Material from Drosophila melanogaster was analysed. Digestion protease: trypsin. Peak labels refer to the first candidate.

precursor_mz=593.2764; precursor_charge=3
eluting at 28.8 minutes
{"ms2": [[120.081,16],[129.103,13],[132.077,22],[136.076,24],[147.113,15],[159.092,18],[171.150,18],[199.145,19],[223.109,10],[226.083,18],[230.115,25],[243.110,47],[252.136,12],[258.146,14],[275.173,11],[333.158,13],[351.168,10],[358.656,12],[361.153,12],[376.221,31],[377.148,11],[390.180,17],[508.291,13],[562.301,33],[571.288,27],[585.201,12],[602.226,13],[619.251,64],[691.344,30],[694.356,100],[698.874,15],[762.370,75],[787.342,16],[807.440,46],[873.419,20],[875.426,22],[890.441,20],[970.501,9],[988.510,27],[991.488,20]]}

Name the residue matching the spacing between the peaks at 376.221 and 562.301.
That is a gap of 186.080, so it matches tryptophan (W) (residue mass 186.079).

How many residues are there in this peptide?
Residues: 15.

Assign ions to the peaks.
{"y1 +K": 147.113, "y2 +Q": 275.173, "y3 +T": 376.221, "y4 +W": 562.301, "y5 +E": 691.344, "y7 +QA": 890.441, "y8 +T": 991.488, "b2 +NQ": 243.110, "b3 +F": 390.180, "b5 +ND": 619.251, "b7 +PA": 787.342, "y1-H2O": 129.103, "y2-NH3": 258.146, "y7-NH3": 873.419, "y10-H2O²⁺": 571.288, "b2-NH3": 226.083, "b5-NH3": 602.226, "int(TQ)": 230.115, "int(FND)": 377.148, "imm. F": 120.081, "imm. W": 159.092}

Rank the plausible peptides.
NQFNDPATQAEWTQK [99%]

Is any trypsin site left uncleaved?
Zero missed sites.

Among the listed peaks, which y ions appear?
y1, y2, y3, y4, y5, y7 and y8.

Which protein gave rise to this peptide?
LP03737p1 (zip-RC, J7JVR0), residues 20 to 34 (other genes whose proteins hold it: 3).